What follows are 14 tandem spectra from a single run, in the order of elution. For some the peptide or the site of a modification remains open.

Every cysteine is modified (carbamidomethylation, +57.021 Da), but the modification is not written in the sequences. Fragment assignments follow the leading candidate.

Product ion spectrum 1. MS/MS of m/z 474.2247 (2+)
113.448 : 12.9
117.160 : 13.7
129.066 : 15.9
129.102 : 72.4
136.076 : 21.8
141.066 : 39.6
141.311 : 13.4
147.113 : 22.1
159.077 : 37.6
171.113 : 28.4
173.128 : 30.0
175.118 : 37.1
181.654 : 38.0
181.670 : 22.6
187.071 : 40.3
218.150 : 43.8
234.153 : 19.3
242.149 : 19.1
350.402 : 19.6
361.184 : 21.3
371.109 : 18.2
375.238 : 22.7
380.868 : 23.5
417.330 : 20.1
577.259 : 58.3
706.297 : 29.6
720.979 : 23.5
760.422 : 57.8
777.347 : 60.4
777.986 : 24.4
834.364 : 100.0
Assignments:
171.113	b2
175.118	y1
242.149	b3
361.184	y3
577.259	y5
706.297	y6
777.347	y7
834.364	y8
Putative peptide: LGAESEGER
Assignment confidence: confident, 99%
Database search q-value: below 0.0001

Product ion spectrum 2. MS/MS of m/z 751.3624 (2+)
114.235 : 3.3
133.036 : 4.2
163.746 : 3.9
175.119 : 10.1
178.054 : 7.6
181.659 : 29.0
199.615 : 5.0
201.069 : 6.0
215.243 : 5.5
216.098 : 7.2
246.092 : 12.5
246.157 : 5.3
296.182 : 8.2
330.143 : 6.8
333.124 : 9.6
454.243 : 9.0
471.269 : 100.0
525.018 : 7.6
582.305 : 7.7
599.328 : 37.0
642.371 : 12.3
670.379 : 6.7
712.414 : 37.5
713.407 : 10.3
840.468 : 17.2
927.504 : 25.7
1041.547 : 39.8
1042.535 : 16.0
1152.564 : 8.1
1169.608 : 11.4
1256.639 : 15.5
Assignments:
175.119	y1
216.098	int. SQ
246.092	b2
246.157	y2
330.143	int. NSQ
333.124	b3
454.243	y4-NH3
471.269	y4
582.305	y5-NH3
599.328	y5
712.414	y6
840.468	y7
927.504	y8
1041.547	y9
1169.608	y10
1256.639	y11
Putative peptide: MNSQNSQIQPQAR
Assignment confidence: confident, 99%
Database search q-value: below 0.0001

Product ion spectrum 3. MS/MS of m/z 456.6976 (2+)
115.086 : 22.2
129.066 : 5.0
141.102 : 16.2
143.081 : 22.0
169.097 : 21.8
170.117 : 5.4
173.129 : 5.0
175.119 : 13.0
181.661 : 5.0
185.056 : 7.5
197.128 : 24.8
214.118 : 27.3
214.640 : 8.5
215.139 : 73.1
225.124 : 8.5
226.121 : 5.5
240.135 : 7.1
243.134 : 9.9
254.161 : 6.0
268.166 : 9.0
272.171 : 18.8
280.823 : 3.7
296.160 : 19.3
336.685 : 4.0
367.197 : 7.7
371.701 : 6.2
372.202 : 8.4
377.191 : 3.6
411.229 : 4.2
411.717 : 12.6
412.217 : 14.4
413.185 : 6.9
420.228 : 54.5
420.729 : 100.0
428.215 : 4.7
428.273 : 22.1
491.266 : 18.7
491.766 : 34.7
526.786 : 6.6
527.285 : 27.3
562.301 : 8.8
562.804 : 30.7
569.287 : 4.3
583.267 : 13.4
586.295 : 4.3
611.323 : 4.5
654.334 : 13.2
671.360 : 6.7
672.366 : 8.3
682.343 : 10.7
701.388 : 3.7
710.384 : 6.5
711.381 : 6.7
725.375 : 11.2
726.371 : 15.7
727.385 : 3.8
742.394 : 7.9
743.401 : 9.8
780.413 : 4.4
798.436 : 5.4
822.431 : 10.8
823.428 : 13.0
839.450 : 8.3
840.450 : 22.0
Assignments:
175.119	y1
583.267	y4
682.343	y5
Putative peptide: DDVNYMR
Assignment confidence: probable, 90%
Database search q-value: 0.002
Probably co-isolated: ELAAAAPAGADRPR, charge 3, m/z 455.91; its peaks: b2 243.134, y2 272.171, y3 428.273, b6 527.285, y6 671.360, y7 742.394, b10 823.428, y8 839.450

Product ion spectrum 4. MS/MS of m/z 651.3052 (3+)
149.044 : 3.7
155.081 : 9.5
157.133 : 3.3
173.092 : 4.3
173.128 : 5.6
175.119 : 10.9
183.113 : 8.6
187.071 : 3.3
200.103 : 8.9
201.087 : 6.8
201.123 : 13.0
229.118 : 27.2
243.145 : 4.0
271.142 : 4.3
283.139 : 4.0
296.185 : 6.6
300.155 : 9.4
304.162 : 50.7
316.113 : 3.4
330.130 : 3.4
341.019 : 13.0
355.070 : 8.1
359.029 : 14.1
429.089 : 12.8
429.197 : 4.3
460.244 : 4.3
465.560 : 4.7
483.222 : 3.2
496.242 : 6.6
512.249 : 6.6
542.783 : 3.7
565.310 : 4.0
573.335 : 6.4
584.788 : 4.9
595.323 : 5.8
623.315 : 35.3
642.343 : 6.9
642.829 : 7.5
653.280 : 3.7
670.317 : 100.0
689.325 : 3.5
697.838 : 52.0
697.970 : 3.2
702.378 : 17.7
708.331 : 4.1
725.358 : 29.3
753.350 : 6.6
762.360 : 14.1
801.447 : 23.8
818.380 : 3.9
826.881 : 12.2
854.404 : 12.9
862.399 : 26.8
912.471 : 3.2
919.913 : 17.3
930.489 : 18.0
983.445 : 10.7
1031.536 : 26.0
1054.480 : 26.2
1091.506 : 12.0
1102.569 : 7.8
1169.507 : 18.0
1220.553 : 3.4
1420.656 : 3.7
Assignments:
155.081	int. PG
173.092	int. AE-CO
175.119	y1
187.071	int. DA
201.087	int. AE
201.123	a2
229.118	b2
300.155	b3
304.162	y2
316.113	int. DAE
330.130	int. AEE
429.197	b4
584.788	y10++
670.317	y6
689.325	y12-NH3++
697.838	y12++
725.358	int. PELNRD
753.350	y13-H2O++
762.360	y13++
826.881	y14++
862.399	y15++
919.913	y16++
Putative peptide: LDAEEPELNRDPPGDER
Assignment confidence: confident, 99%
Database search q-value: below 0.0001

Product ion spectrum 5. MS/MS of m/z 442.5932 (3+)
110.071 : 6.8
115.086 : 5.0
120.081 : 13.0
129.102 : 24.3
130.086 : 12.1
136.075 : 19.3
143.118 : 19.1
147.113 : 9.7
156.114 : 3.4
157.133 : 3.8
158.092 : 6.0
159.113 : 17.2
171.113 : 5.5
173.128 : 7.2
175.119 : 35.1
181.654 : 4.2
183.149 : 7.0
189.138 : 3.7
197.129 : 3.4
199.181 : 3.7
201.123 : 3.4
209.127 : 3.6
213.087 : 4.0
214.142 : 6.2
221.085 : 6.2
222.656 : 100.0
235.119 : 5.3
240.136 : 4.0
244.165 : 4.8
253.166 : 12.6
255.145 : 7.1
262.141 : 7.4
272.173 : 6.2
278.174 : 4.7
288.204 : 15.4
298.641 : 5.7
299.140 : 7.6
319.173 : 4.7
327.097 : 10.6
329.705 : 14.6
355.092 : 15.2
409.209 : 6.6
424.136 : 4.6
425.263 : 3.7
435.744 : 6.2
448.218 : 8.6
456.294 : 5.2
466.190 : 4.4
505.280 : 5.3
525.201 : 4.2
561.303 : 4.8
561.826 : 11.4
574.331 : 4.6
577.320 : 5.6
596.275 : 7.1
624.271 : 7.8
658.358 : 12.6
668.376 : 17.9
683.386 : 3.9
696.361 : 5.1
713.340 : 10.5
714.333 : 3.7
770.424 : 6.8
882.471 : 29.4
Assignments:
158.092	y1-NH3
159.113	a2
175.119	y1
214.142	y3-NH3++
222.656	y3++
329.705	y5++
435.744	y7++
456.294	b4
505.280	y8-NH3++
561.826	y9-NH3++
668.376	b6
882.471	b8
Putative peptide: SVLRPDVDLRR
Assignment confidence: probable, 90%
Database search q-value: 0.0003

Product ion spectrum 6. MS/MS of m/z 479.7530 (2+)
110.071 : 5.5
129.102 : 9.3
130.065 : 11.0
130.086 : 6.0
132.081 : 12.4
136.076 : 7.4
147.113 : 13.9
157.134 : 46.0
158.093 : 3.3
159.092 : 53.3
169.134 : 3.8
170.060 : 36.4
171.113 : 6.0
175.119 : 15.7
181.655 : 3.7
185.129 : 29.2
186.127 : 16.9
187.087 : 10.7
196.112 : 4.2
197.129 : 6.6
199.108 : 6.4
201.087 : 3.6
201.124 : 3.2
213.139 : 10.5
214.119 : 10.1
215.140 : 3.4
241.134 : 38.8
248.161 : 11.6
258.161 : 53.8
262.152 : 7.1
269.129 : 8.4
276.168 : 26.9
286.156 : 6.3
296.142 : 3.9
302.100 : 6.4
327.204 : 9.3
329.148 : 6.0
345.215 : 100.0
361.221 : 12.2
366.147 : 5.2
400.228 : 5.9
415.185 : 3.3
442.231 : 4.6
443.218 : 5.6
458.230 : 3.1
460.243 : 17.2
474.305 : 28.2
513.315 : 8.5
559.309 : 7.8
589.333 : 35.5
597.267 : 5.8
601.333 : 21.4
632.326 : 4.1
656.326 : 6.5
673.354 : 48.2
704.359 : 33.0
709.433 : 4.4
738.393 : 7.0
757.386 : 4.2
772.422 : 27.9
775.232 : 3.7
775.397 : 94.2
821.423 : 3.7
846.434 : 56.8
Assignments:
129.102	y1-H2O
130.086	y1-NH3
147.113	y1
159.092	imm(W)
248.161	y2
258.161	a2
286.156	b2
327.204	y3-H2O
329.148	int. NVD
345.215	y3
442.231	y4-H2O
443.218	y4-NH3
460.243	y4
559.309	y5
597.267	b5-NH3
656.326	y6-NH3
673.354	y6
772.422	y7
Putative peptide: WVNVDPTK
Assignment confidence: confident, 99%
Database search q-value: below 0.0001
Probably co-isolated: LAADDLVSR, charge 2, m/z 480.26; its peaks: y1 175.119, b2 185.129, y2 262.152, y3 361.221, y4 474.305, y5 589.333, y6 704.359, y7 775.397, y8 846.434

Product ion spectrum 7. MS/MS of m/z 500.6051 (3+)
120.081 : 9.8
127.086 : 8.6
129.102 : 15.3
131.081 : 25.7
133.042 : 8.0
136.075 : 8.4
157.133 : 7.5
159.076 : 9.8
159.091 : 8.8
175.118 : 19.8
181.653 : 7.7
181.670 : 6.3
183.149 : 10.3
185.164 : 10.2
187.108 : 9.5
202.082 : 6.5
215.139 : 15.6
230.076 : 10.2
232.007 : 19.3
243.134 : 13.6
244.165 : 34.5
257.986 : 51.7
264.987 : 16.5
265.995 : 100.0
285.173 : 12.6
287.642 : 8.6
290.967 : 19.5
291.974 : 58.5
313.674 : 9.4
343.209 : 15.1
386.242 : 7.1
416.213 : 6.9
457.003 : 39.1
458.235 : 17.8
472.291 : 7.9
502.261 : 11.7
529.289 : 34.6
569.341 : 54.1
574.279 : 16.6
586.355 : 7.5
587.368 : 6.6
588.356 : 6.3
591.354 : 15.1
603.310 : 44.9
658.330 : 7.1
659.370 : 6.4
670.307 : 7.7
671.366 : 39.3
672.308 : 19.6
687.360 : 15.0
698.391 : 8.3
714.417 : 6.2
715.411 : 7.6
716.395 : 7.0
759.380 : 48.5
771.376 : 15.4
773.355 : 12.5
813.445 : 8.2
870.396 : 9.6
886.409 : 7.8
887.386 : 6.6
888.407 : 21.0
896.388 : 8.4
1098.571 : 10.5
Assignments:
129.102	y1-H2O
131.081	a2
133.042	imm(C(cam))
159.076	b2
244.165	y2
287.642	b5++
502.261	y5
574.279	b5
591.354	y11++
603.310	y6
659.370	a6
671.366	y12++
687.360	b6
698.391	y7-H2O
716.395	y7
813.445	y8
Putative peptide: SACVRIPITGSNPK
Assignment confidence: confident, 99%
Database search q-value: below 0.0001
Probably co-isolated: LETEWPAR, charge 2, m/z 501.26; its peaks: y1 175.118, b2 243.134, y3 343.209, y4 529.289, y5 658.330, y6 759.380

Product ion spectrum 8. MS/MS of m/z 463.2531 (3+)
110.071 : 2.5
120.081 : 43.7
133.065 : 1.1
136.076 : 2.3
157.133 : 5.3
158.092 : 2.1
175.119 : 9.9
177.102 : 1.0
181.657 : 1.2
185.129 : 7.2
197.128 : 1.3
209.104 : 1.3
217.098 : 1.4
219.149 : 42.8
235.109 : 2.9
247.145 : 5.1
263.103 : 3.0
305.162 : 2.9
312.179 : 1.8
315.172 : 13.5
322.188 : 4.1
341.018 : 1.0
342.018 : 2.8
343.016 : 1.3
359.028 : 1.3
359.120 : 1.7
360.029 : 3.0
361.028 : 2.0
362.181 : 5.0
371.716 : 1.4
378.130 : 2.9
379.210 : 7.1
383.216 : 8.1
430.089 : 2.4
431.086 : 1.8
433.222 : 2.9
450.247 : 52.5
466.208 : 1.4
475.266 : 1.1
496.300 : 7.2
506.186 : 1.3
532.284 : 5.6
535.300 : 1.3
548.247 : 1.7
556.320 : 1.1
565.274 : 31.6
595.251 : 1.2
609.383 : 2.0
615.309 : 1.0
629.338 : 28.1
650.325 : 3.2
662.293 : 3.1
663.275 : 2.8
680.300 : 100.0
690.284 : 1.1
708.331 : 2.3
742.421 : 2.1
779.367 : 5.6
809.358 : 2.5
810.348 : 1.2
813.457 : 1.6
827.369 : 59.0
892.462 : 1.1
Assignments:
110.071	imm(H)
157.133	a2
158.092	y1-NH3
175.119	y1
185.129	b2
312.179	y2
322.188	b3
383.216	y3
496.300	y4
535.300	b6
609.383	y5
650.325	b7
779.367	b8
892.462	b9
Putative peptide: ALHAAADELLAHR
Assignment confidence: probable, 90%
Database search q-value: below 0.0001
Probably co-isolated: VFDDAGFR, charge 2, m/z 463.72; its peaks: b2 247.145, y3 379.210, y4 450.247, y5 565.274, y6 680.300, y7 827.369

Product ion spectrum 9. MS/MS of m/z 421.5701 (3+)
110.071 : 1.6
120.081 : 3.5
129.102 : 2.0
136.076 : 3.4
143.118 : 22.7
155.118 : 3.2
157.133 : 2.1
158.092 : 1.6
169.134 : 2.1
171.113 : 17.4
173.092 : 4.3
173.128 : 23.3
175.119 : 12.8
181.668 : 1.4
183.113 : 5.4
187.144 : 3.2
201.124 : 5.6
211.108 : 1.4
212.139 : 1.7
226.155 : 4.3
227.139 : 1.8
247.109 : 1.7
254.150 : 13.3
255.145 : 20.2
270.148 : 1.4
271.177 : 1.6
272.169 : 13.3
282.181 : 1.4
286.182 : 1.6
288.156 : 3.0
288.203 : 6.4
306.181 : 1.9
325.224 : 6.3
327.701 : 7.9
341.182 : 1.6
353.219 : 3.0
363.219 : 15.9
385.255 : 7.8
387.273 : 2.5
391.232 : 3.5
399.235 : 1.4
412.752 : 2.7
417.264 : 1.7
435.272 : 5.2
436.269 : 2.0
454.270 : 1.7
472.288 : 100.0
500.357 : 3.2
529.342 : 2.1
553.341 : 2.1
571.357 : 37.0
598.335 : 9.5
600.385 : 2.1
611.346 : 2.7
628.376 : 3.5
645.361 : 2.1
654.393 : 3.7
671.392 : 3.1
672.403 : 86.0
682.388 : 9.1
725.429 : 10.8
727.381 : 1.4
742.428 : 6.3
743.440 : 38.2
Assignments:
110.071	imm(H)
158.092	y1-NH3
175.119	y1
327.701	y7-NH3++
529.342	y5
600.385	y6
654.393	y7-NH3
Putative peptide: AHQTGPAAALLGR
Assignment confidence: possible, 60%
Probably co-isolated: VATVSLPR, charge 2, m/z 421.76; its peaks: b2 171.113, y3 385.255, y4 472.288, y5 571.357, y6 672.403, y7 743.440

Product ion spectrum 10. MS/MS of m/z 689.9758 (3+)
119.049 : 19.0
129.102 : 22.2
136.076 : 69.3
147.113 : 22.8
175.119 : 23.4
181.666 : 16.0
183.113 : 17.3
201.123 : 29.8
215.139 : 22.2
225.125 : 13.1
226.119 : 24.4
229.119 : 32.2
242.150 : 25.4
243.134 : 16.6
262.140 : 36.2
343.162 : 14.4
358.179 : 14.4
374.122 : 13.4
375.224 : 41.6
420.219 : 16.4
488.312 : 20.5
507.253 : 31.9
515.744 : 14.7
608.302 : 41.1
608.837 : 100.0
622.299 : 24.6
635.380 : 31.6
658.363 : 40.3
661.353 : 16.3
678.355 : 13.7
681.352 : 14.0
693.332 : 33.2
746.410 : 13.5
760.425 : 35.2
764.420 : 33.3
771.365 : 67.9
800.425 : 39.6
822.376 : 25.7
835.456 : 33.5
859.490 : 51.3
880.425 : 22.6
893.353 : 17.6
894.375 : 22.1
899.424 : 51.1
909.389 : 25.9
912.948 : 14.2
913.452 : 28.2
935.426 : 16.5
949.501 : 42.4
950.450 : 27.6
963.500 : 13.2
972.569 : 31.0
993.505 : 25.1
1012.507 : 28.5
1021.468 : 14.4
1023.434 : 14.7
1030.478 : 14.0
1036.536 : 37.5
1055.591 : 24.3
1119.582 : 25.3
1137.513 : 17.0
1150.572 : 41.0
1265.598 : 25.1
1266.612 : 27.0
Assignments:
136.076	imm(Y)
175.119	y1
374.122	b3
420.219	y4
507.253	y5
608.302	y6
771.365	y7
893.353	b8
899.424	y8
1012.507	y9
Putative peptide: EDEYPSTAYLQYTSGSTR
Assignment confidence: confident, 99%
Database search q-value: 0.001
Probably co-isolated: LDNSNAEFILDK, charge 2, m/z 689.85; its peaks: y1 147.113, b2 229.119, y2 262.140, b3 343.162, y3 375.224, y4 488.312, y5 635.380, y6 764.420, y7 835.456, y8 949.501, y9 1036.536, y10 1150.572, y11 1265.598

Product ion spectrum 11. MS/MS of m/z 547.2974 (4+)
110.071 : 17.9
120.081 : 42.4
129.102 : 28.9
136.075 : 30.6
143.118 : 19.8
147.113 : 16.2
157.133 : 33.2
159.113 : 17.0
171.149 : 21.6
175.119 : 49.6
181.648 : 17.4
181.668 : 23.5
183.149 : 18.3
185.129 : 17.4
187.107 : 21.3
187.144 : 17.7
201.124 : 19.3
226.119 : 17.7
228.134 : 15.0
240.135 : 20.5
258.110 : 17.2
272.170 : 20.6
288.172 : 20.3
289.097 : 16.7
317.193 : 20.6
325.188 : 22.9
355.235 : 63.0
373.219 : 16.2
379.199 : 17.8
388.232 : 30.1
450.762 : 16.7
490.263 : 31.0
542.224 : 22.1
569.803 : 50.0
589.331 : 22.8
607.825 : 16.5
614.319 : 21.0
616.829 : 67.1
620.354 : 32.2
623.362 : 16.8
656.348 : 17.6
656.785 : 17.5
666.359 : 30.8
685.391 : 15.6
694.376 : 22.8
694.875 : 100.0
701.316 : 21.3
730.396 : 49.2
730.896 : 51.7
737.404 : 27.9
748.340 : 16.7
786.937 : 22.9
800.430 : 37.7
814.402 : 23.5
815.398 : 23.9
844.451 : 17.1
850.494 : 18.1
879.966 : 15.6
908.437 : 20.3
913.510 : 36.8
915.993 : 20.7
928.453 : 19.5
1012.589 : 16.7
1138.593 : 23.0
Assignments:
110.071	imm(H)
159.113	a2
175.119	y1
187.107	b2
228.134	int. AGV
240.135	b3-H2O
258.110	int. AAD
272.170	y2
373.219	y3
607.825	y11-H2O++
614.319	b7
616.829	y11++
623.362	y5
666.359	y12++
694.875	y13++
730.396	y14++
730.896	y14++ M+1
737.404	y6
786.937	y15++
844.451	y16++
850.494	y7
879.966	y17++
Putative peptide: VSAVAADIAGVGSTHINHLTPR
Assignment confidence: confident, 99%
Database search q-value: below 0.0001

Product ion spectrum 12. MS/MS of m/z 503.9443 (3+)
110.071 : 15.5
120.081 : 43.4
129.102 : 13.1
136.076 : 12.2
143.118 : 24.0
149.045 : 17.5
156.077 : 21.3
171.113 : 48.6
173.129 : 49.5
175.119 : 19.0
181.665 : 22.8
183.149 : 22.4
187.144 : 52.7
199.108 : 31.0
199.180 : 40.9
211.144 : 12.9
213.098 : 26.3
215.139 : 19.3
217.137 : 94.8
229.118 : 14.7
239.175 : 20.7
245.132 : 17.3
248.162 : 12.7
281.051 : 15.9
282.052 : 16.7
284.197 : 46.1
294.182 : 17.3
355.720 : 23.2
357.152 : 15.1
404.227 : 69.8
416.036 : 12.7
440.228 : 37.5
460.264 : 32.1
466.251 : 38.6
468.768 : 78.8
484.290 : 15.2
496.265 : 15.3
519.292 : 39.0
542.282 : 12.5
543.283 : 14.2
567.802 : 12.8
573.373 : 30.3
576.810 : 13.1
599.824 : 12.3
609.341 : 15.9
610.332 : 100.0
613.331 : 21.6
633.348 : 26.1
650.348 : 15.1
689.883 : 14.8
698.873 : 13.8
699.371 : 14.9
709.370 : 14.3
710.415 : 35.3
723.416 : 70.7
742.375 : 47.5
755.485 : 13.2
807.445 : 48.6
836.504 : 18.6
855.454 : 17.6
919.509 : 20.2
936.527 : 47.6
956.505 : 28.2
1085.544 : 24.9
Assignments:
110.071	imm(H)
129.102	y1-H2O
183.149	a2
211.144	b2
248.162	y2
284.197	a3
294.182	b3-H2O
466.251	y12+++
484.290	y4
543.283	y9++
599.824	y10++
613.331	y5
650.348	y11++
698.873	y12++
699.371	y12++ M+1
742.375	y6
855.454	y7
956.505	y8
1085.544	y9
Putative peptide: LPTIETIEEHVTK
Assignment confidence: confident, 99%
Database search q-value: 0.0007

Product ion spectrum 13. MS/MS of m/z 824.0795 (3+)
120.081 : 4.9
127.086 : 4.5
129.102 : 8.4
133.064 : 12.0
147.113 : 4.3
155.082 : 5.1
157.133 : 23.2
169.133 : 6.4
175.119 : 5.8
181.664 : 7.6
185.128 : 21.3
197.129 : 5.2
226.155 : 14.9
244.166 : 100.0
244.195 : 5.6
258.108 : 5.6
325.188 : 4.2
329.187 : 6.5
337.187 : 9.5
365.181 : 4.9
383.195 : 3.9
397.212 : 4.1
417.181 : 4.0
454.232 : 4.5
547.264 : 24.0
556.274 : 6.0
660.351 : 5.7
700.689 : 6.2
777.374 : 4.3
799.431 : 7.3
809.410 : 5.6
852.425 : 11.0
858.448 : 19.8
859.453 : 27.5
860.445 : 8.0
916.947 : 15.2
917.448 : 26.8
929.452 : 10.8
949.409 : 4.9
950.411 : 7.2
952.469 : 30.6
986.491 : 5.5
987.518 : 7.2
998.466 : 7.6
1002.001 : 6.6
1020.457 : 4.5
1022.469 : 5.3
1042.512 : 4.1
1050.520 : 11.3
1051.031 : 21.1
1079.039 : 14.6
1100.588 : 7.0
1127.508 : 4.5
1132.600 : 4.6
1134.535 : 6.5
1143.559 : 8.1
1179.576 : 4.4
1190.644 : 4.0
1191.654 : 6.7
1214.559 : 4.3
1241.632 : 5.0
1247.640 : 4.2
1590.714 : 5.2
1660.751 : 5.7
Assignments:
120.081	imm(F)
127.086	int. GP-CO
129.102	y1-H2O
147.113	y1
155.082	int. GP
157.133	a2
169.133	int. PV-CO
185.128	b2
197.129	int. PV
226.155	y2-H2O
244.166	y2
258.108	int. AEG
325.188	int. GPVA
383.195	int. EGPV
397.212	int. PVAE
556.274	int. PPVFD
799.431	y7
852.425	y15++
916.947	y16++
917.448	y16++ M+1
952.469	y17++
1002.001	y18++
1050.520	y19++
1079.039	y20++
1143.559	y21++
1241.632	y11
Putative peptide: LAEGPVAESFVEGDRNPPVFDPK
Assignment confidence: confident, 99%
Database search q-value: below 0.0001

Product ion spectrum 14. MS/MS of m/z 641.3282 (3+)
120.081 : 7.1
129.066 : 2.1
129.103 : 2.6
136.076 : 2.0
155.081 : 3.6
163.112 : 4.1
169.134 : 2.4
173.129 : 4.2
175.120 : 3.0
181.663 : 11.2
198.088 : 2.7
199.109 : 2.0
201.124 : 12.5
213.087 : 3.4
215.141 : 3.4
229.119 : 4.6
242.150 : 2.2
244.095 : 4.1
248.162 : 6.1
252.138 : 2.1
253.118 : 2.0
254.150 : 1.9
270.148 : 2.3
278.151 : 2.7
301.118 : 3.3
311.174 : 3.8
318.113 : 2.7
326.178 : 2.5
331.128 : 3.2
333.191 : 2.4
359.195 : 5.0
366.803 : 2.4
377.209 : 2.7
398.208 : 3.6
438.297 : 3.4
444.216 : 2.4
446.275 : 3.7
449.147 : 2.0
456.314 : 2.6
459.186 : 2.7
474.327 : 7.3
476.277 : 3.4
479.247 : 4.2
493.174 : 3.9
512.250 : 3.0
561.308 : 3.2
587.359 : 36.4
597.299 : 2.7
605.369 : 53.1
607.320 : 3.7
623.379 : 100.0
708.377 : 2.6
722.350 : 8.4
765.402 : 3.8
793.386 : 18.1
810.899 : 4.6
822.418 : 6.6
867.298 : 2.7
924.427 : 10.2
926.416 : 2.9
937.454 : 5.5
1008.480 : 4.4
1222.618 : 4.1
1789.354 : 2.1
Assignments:
120.081	imm(F)
175.120	y1
201.124	a2
229.119	b2
333.191	y3
446.275	y4
512.250	b5-H2O
561.308	y5
708.377	y6
765.402	y7
822.418	y8
937.454	y9
1008.480	y10
1222.618	y12
Putative peptide: DLFGPAVTLADGGFDISAR
Assignment confidence: confident, 99%
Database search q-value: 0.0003

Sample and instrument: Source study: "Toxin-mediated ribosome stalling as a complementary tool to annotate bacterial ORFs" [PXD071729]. Origin (species): Mycobacterium tuberculosis H37Rv. Protein digestion was performed with trypsin. What were the spectra measured on? Orbitrap Eclipse.